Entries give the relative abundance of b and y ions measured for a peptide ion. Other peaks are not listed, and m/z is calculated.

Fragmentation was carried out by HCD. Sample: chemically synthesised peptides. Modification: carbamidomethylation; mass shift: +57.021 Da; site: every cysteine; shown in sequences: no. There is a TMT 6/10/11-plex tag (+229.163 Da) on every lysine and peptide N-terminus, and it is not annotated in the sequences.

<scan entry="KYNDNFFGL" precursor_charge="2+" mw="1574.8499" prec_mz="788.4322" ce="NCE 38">
<MZ>132.102 189.123 336.192 490.284 547.306 587.428 620.840 694.374 722.885 750.491 864.534 979.561 1093.604 1240.673</MZ>
<relInt>2 4 3 90 100 6 58 16 12 1 2 6 10 3</relInt>
<label>"y1" "y2" "y3" "b4^2+" "b5^2+" "b1" "b6^2+" "b7^2+" "b8^2+" "b2" "b3" "b4" "b5" "b6"</label>
</scan>

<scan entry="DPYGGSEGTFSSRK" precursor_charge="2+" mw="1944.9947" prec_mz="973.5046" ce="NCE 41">
<MZ>345.197 376.276 442.250 532.377 605.313 619.409 671.352 706.441 719.356 752.883 806.388 853.509 935.431 992.452 1011.578 1093.500 1140.621 1284.675 1341.696 1414.632 1504.759 1601.812</MZ>
<relInt>100 26 6 4 9 4 3 6 5 3 4 3 4 4 25 3 5 6 17 3 9 77</relInt>
<label>"b1" "y1" "b2" "y2" "b3" "y3" "y11^2+" "y4" "b5" "y12^2+" "b6" "y5" "b7" "b8" "y7" "b9" "y8" "y10" "y11" "b12" "y12" "y13"</label>
</scan>

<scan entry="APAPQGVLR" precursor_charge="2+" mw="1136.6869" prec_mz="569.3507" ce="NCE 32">
<MZ>175.119 301.207 335.206 398.260 419.251 444.293 469.297 572.352 669.404 694.409 740.441 751.430 837.494 850.498 963.582</MZ>
<relInt>17 47 3 1 1 2 16 1 12 6 3 17 100 16 9</relInt>
<label>"y1" "b1" "y6^2+" "b2" "y8^2+" "y4" "b3" "y5" "y6" "b5" "y7" "b6" "y8" "b7" "b8"</label>
</scan>

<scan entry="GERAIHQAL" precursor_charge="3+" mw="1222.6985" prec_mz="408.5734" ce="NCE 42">
<MZ>132.102 203.139 286.671 322.190 331.198 378.732 416.234 447.261 511.291 572.335 643.372 756.457 893.515</MZ>
<relInt>36 9 100 85 2 68 17 60 5 11 8 19 1</relInt>
<label>"y1" "y2" "b3^2+" "b4^2+" "y3" "b5^2+" "b2" "b6^2+" "b7^2+" "b3" "b4" "b5" "b6"</label>
</scan>

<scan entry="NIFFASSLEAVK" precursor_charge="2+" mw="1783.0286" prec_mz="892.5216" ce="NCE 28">
<MZ>344.213 376.276 457.297 475.344 546.381 604.366 675.424 751.434 788.508 822.471 875.540 909.503 962.572 996.535 1033.609 1109.619 1180.677 1238.662 1309.699 1327.746 1408.767 1440.830</MZ>
<relInt>60 100 89 34 57 68 27 58 21 49 28 26 49 13 51 16 46 34 27 56 32 13</relInt>
<label>"b1" "y1" "b2" "y2" "y3" "b3" "y4" "b4" "y5" "b5" "y6" "b6" "y7" "b7" "y8" "b8" "y9" "b9" "b10" "y10" "b11" "y11"</label>
</scan>

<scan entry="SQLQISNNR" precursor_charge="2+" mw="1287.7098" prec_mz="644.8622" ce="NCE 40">
<MZ>175.119 289.162 317.202 403.205 445.261 490.237 558.345 603.321 686.403 731.379 799.488 844.464 886.520 972.522 1000.562</MZ>
<relInt>69 10 39 10 74 22 51 15 100 15 25 17 11 18 7</relInt>
<label>"y1" "y2" "b1" "y3" "b2" "y4" "b3" "y5" "b4" "y6" "b5" "y7" "b6" "y8" "b7"</label>
</scan>

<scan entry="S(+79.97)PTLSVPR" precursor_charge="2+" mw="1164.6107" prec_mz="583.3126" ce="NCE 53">
<MZ>175.119 272.172 371.240 397.169 458.272 571.356 672.404 769.457</MZ>
<relInt>100 97 14 23 22 12 8 12</relInt>
<label>"y1" "y2" "y3" "b1" "y4" "y5" "y6" "y7"</label>
</scan>

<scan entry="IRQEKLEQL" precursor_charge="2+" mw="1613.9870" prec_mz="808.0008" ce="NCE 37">
<MZ>132.102 260.160 343.254 499.355 557.361 613.903 627.414 636.877 678.424 742.453 756.457 859.545 988.588 1116.646 1272.747 1355.841</MZ>
<relInt>1 3 12 15 26 24 5 6 100 59 24 15 4 8 3 2</relInt>
<label>"y1" "y2" "b1" "b2" "b5^2+" "b6^2+" "b3" "y8^2+" "b7^2+" "b8^2+" "b4" "y5" "y6" "y7" "y8" "b7"</label>
</scan>